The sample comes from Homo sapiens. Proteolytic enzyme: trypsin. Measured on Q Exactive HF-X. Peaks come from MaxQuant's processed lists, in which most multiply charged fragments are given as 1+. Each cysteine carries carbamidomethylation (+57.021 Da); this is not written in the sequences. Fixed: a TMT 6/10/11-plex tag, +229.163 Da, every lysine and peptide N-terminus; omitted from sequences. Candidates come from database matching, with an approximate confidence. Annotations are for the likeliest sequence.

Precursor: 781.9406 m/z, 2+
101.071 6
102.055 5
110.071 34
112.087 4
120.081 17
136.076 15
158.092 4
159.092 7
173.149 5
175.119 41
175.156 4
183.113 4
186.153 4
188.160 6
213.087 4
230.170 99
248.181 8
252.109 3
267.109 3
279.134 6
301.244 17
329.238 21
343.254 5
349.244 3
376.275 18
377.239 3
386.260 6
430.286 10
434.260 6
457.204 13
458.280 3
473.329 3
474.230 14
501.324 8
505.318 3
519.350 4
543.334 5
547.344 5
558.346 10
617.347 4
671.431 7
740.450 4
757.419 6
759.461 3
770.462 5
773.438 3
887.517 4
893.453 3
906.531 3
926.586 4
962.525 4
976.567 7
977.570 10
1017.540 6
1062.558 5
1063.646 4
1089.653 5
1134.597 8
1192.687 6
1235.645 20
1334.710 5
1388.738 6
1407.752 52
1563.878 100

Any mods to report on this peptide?
No.

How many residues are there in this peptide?
Length: 13 residues.

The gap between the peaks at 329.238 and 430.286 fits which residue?
The gap is 101.048, which matches threonine (T), residue mass 101.048.

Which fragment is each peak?
- y1, 175.119
- y4, 474.230
- y10, 1062.558
- b1, 329.238
- b2, 430.286
- b3, 501.324
- b4, 558.346
- b5, 671.431
- b8, 976.567
- b9, 1089.653
- y1-NH3, 158.092
- y4-NH3, 457.204
- b6-H2O, 740.450
- b7-H2O, 887.517
- a1, 301.244
- a3, 473.329
- immonium R-NH3, 112.087
- immonium F, 120.081
- intact tag, 230.170

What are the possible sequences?
VTAGISFAIPSDR [confident]

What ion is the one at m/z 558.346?
m/z 558.346 corresponds to b4, i.e. the first 4 residues (VTAG), charge 1+.

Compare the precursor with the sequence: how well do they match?
Calc. m/z 781.9406, error 0.0 ppm.

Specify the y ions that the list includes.
y1, y4 and y10.